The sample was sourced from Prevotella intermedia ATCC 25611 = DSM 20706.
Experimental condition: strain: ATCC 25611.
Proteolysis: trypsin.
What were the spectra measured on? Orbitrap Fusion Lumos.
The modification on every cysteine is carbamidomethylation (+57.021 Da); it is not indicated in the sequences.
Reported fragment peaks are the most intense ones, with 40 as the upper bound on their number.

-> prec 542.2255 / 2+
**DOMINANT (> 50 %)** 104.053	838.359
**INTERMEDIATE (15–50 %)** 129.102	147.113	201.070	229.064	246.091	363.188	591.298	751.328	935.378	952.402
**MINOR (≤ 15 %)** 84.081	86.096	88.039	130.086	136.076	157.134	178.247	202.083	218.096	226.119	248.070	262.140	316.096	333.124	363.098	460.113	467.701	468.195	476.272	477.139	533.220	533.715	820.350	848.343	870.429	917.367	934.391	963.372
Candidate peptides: {"MNSCDLTDK": "99%"}
Modified residues: only the fixed ones; Molecular formula: C41H70N12O18S2; Error: -0.7 ppm; Matched intensity: 90%; Backbone bonds with an ion: 8 of 8; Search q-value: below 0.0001; Species: Prevotella intermedia; Observed mass: 1082.436 Da; Order not shown by the fragments: none
Matched peaks: immonium M at 104.05, y7 at 838.36, y8 at 952.40, b2 at 246.09, y3 at 363.19, y8-17 at 935.38, y5 at 591.30, y6 at 751.33, y1 at 147.11, b2-17 at 229.06, y1-18 at 129.10, y4 at 476.27, y2 at 262.14, int. SCD at 363.10, b3 at 333.12, y8-18 at 934.39, y7-18 at 820.35, immonium L/I at 86.10, y8-18(2+) at 467.70, a2 at 218.10, immonium D at 88.04, int. SC at 248.07, immonium K-17 at 84.08, y8-17(2+) at 468.20, y1-17 at 130.09, precursor-17(2+) at 533.72, b3-17 at 316.10, int. NSCD at 477.14, precursor-18(2+) at 533.22, int. NS at 202.08